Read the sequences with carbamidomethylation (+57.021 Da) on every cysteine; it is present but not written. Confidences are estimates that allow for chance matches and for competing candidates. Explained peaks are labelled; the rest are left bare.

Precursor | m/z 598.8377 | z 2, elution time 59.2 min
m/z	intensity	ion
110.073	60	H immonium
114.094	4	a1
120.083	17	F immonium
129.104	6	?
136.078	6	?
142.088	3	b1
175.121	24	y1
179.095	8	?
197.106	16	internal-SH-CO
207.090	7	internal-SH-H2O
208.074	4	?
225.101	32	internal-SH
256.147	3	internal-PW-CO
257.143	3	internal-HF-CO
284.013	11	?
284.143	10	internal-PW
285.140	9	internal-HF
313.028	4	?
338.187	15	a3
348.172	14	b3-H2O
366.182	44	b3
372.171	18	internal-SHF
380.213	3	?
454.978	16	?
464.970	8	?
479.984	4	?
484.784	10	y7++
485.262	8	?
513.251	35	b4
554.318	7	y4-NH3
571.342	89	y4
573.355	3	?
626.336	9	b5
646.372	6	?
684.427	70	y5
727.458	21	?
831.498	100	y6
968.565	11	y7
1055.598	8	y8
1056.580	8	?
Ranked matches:
1. [Acetyl]-VSHFLPWIR [firm]
Molecular formula: C59H85N15O12; Matched intensity: 84%; Protein: Urokinase-type plasminogen activator (PLAU, P00749); Residues: 412-420; Organism: Homo sapiens; Observed mass: 1195.661 Da; Order taken from the database: P6-I8

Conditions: Material from Homo sapiens was analysed. The digesting enzyme was trypsin. Fragmentation was carried out by HCD.